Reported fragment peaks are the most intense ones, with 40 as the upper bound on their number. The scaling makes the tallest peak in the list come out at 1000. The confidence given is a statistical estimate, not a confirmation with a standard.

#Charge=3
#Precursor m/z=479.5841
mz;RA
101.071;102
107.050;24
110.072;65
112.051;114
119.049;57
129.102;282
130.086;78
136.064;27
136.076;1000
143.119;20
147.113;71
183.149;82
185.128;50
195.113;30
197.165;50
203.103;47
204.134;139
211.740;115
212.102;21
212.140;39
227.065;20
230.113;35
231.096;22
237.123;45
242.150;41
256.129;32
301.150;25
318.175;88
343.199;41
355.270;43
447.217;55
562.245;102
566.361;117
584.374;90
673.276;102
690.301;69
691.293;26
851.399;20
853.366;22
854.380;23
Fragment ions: 101.071 [Q immonium], 129.102 [y1-H2O], 130.086 [y1-NH3], 136.076 [Y immonium], 147.113 [y1], 204.134 [y2], 212.102 [QT-H2O internal], 230.113 [QT internal], 242.150 [IQ internal], 301.150 [y3-NH3], 318.175 [y3], 343.199 [IQT internal], 355.270 [b3], 447.217 [y4], 562.245 [y5], 566.361 [b5-H2O], 584.374 [b5], 673.276 [y6-NH3], 690.301 [y6], 853.366 [y7]
Putative peptide: KIIQTYQDENGK
Est. probability: 0.99
Formula: C62H101N17O22
Theoretical neutral mass: 1435.7307 Da
Share of listed intensity explained: 74%
Cleavages seen: 8 of 11
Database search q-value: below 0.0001
From protein: Glutamine--fructose-6-phosphate aminotransferase [isomerizing] (glmS, P0CI73)
Protein positions: 265-276
Neutral mass: 1435.730 Da
Order taken from the database: K1-I3, Q4-T5

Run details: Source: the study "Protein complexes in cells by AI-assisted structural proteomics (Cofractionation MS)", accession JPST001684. The origin of the sample is Bacillus subtilis subsp. subtilis str. 168. The sample: strain: 168. The digesting enzyme was trypsin. Data were collected on Q Exactive.